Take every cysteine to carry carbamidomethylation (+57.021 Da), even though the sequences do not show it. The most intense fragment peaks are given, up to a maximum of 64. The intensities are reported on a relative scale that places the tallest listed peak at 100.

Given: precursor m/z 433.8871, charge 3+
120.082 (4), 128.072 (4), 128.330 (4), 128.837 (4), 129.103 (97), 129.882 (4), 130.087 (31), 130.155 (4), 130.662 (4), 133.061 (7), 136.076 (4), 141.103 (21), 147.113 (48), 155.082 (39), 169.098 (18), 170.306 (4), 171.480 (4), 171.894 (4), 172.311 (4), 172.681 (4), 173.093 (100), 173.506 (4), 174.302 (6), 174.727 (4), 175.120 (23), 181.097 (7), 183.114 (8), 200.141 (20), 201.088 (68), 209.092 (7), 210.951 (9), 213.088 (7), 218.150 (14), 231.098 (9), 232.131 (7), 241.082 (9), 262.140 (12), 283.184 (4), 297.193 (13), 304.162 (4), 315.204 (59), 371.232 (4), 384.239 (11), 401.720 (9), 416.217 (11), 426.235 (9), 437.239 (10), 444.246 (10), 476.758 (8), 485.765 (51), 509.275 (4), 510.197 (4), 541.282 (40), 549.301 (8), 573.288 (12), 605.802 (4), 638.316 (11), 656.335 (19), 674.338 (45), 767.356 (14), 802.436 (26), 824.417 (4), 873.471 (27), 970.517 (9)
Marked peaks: 147.113: y1, 218.150: y2, 315.204: y3, 444.246: y4, 573.288: y5, 674.338: y6, 802.436: y7, 401.720: y7++, 873.471: y8, 437.239: y8++, 970.517: y9, 485.765: y9++, 201.088: b2, 129.103: y1-H2O, 130.087: y1-NH3, 200.141: y2-H2O, 297.193: y3-H2O, 426.235: y4-H2O, 476.758: y9-H2O++, 541.282: y10-H2O++, 605.802: y11-H2O++, 173.093: a2, 141.103: internal PA-CO, 169.098: internal PA, 213.088: internal TE-H2O, 231.098: internal TE
Candidates:
* AEEPAKTEEPAK	99%
PTMs: none
Formula: C55H90N14O22
Calculated monoisotopic mass: 1298.6354 Da
Error: +3.1 ppm
Share of listed intensity explained: 73%
Bond coverage: 10 of 11
Measured neutral mass: 1298.639 Da

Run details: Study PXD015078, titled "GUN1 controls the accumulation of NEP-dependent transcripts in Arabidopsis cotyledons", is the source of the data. Species sampled: Arabidopsis thaliana. The sample: strain: Col-0; genotype: wild type; material: seedlings (cotyledons); treatment: none (no lincomycin); time: 6 days after sowing; extract: soluble protein fraction. The digest was prepared with trypsin. Mass spectrometer used: Q Exactive.